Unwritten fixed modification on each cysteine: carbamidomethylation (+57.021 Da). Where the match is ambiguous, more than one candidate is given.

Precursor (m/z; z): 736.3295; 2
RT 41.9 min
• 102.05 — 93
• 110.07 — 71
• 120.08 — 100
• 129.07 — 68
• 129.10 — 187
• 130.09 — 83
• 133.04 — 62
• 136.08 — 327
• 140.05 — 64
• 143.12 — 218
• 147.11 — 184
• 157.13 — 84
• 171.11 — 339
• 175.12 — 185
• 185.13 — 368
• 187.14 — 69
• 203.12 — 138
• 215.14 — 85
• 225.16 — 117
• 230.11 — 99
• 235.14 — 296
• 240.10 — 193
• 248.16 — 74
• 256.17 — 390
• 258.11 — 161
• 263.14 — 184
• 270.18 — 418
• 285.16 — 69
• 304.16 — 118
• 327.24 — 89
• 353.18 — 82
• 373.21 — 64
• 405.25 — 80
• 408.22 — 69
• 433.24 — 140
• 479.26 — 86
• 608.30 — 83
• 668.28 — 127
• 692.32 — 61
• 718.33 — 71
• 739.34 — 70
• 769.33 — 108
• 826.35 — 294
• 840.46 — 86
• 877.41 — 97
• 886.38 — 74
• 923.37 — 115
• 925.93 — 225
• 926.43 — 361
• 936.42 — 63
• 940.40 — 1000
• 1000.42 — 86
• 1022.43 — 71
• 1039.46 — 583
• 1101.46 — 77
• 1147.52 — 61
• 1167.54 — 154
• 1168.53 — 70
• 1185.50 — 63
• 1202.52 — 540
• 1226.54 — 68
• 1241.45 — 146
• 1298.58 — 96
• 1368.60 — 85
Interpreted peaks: a1 (102.05) | F immonium (120.08) | y1-H2O (129.10) | y1-NH3 (130.09) | y1 (147.11) | a2 (230.11) | b2-H2O (240.10) | b2 (258.11) | b3-H2O (353.18) | y3 (408.22) | y4 (479.26) | y5 (608.30) | y6 (739.34) | y7 (886.38) | y8-CH4SO (936.42) | y8 (1000.42) | y9 (1101.46)
Likeliest peptide: EQLTNM(ox)MEANFK
How sure: high, 85%
Mods: oxidation on M6
Precursor mass error: -2.6 ppm
Share of listed intensity explained: 17%
Cleavages seen: 9 of 11
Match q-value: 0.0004
Protein: Guanylate-binding protein 2-like (LOC116308679, A0A6P8JF70)
Measured neutral mass: 1470.644 Da
Looks chimeric with: GLVYVNGTCMTTR/2 at m/z 736.35, with b2 (171.11) | y1 (175.12) | b3 (270.18) | b4 (433.24) | y5 (668.28) | y6 (769.33) | y7 (826.35) | y8 (940.40) | y9 (1039.46) | y10 (1202.52)

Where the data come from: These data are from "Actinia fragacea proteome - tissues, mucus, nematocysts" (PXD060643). The sample was taken from Actinia fragacea. Sample conditions: material: nematocysts; extract: SDT buffer protein extract, trypsin digest. Protease for the digest: trypsin. MS instrument: Q Exactive HF.